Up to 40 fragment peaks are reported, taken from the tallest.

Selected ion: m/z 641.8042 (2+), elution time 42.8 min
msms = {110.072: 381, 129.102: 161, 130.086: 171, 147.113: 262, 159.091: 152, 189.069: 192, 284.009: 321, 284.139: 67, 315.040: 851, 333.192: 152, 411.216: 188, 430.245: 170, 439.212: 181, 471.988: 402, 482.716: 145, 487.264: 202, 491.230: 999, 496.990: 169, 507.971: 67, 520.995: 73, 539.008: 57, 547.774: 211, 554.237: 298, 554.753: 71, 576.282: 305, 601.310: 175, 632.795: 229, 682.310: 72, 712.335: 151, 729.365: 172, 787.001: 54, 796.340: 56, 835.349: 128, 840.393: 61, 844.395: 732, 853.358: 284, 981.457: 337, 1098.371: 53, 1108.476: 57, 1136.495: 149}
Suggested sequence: MGLHDQNGPWK (99%)
Molecular formula: C56H83N17O16S
Error: +1.1 ppm
Bond coverage: 10 of 10
Protein's organism: Homo sapiens
Observed mass: 1281.594 Da
Order not shown by the fragments: none
Ion assignments: 491.23 (y8²⁺), 844.40 (y7), 110.07 (imm H), 981.46 (y8), 576.28 (y10²⁺), 554.24 (b5), 853.36 (b8), 147.11 (y1), 632.80 (precursor-H2O²⁺), 547.77 (y9²⁺), 487.26 (y4), 189.07 (b2), 411.22 (a4), 439.21 (b4), 601.31 (y5), 729.37 (y6), 130.09 (y1-NH3), 430.25 (y3), 129.10 (y1-H2O), 159.09 (imm W), 333.19 (y2), 712.34 (y6-NH3), 1136.50 (b10), 482.72 (y8-NH3²⁺), 835.35 (b8-H2O), 284.14 (b3-H2O), 796.34 (b7)

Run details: The sample comes from Homo sapiens. Spectra were acquired by HCD fragmentation.